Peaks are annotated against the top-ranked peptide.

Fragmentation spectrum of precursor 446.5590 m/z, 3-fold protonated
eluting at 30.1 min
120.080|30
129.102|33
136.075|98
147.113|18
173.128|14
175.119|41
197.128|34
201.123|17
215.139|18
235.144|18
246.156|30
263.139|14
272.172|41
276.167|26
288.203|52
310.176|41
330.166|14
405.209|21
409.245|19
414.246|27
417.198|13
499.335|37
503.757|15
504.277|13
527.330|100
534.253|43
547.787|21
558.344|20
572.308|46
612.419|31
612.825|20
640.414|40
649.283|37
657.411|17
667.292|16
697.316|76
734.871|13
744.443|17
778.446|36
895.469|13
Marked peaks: 147.113 y1 +K, 310.176 y2 +Y, 409.245 y3 +V, 572.308 y4 +Y, 330.166 b2 +K(+72.02)E, 417.198 b3 +S, 667.292 b5 +YS, 129.102 y1-H2O, 649.283 b5-H2O, 173.128 a1, 136.075 imm(Y)
Top hit: K(+72.02)ESYSVYVYK (75%) / other (25%)
Observed mass: 1336.655 Da

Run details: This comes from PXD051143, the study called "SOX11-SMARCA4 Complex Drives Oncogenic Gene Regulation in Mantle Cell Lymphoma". The sample was sourced from Homo sapiens. Digestion: trypsin. Precursors were fragmented using HCD; instrument: Orbitrap Fusion Lumos.